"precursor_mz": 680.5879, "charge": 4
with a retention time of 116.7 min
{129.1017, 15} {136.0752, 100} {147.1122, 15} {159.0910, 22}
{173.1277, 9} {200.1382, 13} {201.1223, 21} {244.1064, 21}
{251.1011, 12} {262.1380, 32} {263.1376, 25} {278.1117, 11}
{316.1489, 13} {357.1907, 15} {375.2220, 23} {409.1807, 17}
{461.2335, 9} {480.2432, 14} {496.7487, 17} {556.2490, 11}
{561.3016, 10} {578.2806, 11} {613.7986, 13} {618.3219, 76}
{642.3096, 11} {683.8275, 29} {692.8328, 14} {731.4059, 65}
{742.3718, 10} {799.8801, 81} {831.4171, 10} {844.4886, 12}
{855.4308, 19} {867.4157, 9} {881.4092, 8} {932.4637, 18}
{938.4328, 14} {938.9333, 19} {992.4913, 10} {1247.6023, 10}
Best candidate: AEAHFSLVHYAGTVDYNIIGWLDK
Estimated confidence: very strong
Mods: none; Chemical formula: C127H183N31O36; Calculated monoisotopic mass: 2718.3442 Da; Intensity explained: 86%; Bond coverage: 18 of 23; Protein match: Myosin-4 (Myh4, Q5SX39); Residues: 576-599; Measured neutral mass: 2718.322 Da
Assigned peaks:
y(1)	147.1122
y(2)	262.1380
y(3)	375.2220
y(4)	561.3016
y(5)	618.3219
y(6)	731.4059
y(7)	844.4886
b(4)	409.1807
b(5)	556.2490
b(8)	855.4308
b(9)	992.4913
b(9)^2+	496.7487
b(10)^2+	578.2806
b(11)^2+	613.7986
b(12)^2+	642.3096
b(13)^2+	692.8328
b(14)^2+	742.3718
b(15)^2+	799.8801
b(16)^2+	881.4092
b(17)^2+	938.4328
y(1)-H2O	129.1017
b(13)-H2O^2+	683.8275
internal SL-CO	173.1277
internal SL	201.1223
internal GW	244.1064
internal YN	278.1117
internal TVD	316.1489
internal IGW	357.1907
immonium Y	136.0752
immonium W	159.0910
b(17)^2+ isotope	938.9333

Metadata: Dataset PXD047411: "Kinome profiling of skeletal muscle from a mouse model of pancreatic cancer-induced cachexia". The sample derives from Mus musculus. Sample conditions: strain: C57BL/6J; material: quadriceps muscle; extract: multiplexed kinase inhibitor bead enrichment. The digestion used trypsin. Run on Q Exactive HF, fragmented with HCD.